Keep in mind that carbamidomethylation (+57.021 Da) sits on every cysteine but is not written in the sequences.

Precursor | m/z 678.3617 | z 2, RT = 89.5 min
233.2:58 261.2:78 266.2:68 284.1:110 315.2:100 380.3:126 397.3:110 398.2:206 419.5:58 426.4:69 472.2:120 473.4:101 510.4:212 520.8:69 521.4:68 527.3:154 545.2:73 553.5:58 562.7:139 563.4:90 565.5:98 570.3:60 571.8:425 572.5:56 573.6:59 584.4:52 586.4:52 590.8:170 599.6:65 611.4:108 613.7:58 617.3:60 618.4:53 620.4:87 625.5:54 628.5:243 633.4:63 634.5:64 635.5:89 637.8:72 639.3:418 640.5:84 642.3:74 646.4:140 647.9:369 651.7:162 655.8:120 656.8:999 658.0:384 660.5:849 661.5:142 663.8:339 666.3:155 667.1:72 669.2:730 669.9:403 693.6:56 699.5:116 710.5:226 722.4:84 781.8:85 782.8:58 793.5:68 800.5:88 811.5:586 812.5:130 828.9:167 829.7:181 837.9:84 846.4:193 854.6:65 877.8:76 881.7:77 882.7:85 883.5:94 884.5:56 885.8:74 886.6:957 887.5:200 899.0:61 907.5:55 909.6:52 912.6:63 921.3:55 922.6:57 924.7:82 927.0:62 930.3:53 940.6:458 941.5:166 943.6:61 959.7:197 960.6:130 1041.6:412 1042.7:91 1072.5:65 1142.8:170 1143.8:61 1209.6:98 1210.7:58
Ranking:
1) (+43.01)-GITTETAELLHK | 0.70
Measured neutral mass: 1354.709 Da
Matched peaks:
  266.2 y2-H2O
  284.1 y2
  315.2 b3
  380.3 y3-NH3
  397.3 y3
  398.2 b4-H2O
  510.4 y4
  521.4 y9^2+
  527.3 b5-H2O
  545.2 b5
  571.8 y10^2+
  628.5 y11^2+
  639.3 y5
  640.5 y5 isotope
  646.4 b6
  669.2 precursor-H2O^2+
  699.5 b7-H2O
  710.5 y6
  793.5 y7-H2O
  811.5 y7
  812.5 y7 isotope
  846.4 b8
  922.6 y8-H2O
  940.6 y8
  1041.6 y9
  1042.7 y9 isotope
  1072.5 b10
  1209.6 b11
  1210.7 b11 isotope

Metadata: The biological source of the sample is Bacillus subtilis subsp. subtilis str. 168. Enzyme used for proteolysis: trypsin. The method of fragmentation was CID. Fragment m/z values are accurate only to about 0.5.